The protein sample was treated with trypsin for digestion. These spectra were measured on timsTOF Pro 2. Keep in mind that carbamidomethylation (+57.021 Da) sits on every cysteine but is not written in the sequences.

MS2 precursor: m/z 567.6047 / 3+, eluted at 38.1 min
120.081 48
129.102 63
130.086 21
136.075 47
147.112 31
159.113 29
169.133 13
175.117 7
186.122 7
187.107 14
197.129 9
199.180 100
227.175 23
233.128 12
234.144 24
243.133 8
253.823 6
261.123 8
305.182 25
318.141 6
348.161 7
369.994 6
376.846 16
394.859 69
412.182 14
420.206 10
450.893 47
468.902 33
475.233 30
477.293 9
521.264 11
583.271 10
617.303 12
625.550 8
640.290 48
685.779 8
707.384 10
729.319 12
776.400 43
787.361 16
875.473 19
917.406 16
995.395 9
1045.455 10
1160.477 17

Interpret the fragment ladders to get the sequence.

Charge 3+ and m/z 567.6047 put the neutral mass of the precursor at 1699.792 Da.

From the C-terminus, the y series, with water plus one proton (19.018) as its origin:
y1 147.112: +128.094 = K
y2 234.144: +87.032 = S
y3 305.182: +71.038 = A
y4 420.206: +115.024 = D
y5 583.271: +163.065 = Y
y6 640.290: +57.019 = G
y7 787.361: +147.071 = F
y9 1045.455: +258.094 = a mass that would fit E + E
y10 1160.477: +115.022 = D
Last y ion to MH+: 540.32 = a gap, left open

Combined: [540.32 Da]D[258.094 Da]FGYDASK. These steps give only the mass of each gap.

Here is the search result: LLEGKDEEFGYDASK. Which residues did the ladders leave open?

LLEGK accounts for the 540.32 gap (calc. 540.327).
EE accounts for the 258.094 gap (calc. 258.085).
Its calculated mass is 1699.794 Da, and the precursor gives 1699.792.

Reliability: high
Fragment assignments:
120.081 imm F
129.102 y1-H2O
130.086 y1-NH3
136.075 imm Y
147.112 y1
186.122 GK internal
199.180 a2
227.175 b2
234.144 y2
243.133 LE internal
305.182 y3
420.206 y4
583.271 y5
640.290 y6
787.361 y7
1045.455 y9
1160.477 y10